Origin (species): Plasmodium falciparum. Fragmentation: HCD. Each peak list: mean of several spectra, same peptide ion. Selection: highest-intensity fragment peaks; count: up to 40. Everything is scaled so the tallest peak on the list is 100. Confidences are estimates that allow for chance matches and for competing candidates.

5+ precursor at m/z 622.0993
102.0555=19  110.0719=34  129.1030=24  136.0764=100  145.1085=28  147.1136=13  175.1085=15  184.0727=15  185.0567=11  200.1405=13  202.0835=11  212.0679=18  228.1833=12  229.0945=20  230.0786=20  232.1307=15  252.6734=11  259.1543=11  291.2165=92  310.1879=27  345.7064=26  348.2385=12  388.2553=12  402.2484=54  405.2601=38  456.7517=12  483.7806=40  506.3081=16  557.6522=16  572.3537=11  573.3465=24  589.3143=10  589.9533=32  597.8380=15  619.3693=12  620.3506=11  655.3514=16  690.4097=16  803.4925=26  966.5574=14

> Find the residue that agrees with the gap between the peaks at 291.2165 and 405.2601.
The spacing of 114.0436 matches asparagine (N), whose residue mass is 114.0429.

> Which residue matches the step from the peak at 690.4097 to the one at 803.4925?
Peak-to-peak difference 113.0828; matches leucine or isoleucine (L/I), residue mass 113.0841.

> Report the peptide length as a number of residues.
23 amino acid residues.

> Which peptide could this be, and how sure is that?
[+144.1021]-K[+144.1021]SDAIYIDDNESNNNNNYNNTNK[+144.1021] (firm)

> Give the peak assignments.
291.2165 = y_1 | 405.2601 = y_2 | 506.3081 = y_3 | 620.3506 = y_4 | 252.6734 = b_2++ | 619.3693 = b_3 | 310.1879 = b_3++ | 690.4097 = b_4 | 345.7064 = b_4++ | 803.4925 = b_5 | 402.2484 = b_5++ | 966.5574 = b_6 | 483.7806 = b_6++ | 597.8380 = b_8++ | 655.3514 = b_9++ | 184.0727 = internal-SN-H2O | 202.0835 = internal-SN | 229.0945 = internal-NN | 230.0786 = internal-DN | 102.0555 = immonium E | 136.0764 = immonium Y | 145.1085 = whole tag

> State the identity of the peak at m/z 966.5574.
That peak, m/z 966.5574, is b_6: the first 6 residues (KSDAIY), charge 1+.

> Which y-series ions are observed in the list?
y1, y2, y3 and y4.

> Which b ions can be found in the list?
b2, b3, b4, b5, b6, b8 and b9.